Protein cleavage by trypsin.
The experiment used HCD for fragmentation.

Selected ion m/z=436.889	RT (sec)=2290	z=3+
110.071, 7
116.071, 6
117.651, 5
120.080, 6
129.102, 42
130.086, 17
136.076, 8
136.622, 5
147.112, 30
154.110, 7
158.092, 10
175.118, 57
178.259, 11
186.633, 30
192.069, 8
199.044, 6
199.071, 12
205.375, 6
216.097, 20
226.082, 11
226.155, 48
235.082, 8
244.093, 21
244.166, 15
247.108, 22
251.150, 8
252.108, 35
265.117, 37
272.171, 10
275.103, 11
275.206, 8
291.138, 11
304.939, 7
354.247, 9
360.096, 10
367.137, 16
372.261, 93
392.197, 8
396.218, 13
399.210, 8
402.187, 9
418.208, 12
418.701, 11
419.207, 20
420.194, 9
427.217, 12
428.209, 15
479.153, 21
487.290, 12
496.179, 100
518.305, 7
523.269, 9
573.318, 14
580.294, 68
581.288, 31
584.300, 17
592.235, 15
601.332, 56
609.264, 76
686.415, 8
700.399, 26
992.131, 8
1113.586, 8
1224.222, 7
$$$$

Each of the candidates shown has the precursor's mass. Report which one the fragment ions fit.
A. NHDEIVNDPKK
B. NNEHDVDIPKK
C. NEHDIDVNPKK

The answer is A. b and y ions with a match: 11 for A, 4 for B and 8 for C.

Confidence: very strong, 99%
Fragment matches: 147.112: y1 | 275.206: y2 | 372.261: y3 | 186.633: y3^2 | 487.290: y4 | 601.332: y5 | 700.399: y6 | 252.108: b2 | 367.137: b3 | 496.179: b4 | 609.264: b5 | 129.102: y1-H2O | 130.086: y1-NH3 | 354.247: y3-H2O | 584.300: y5-NH3 | 235.082: b2-NH3 | 479.153: b4-NH3 | 592.235: b5-NH3 | 226.155: internal-PK | 110.071: H immonium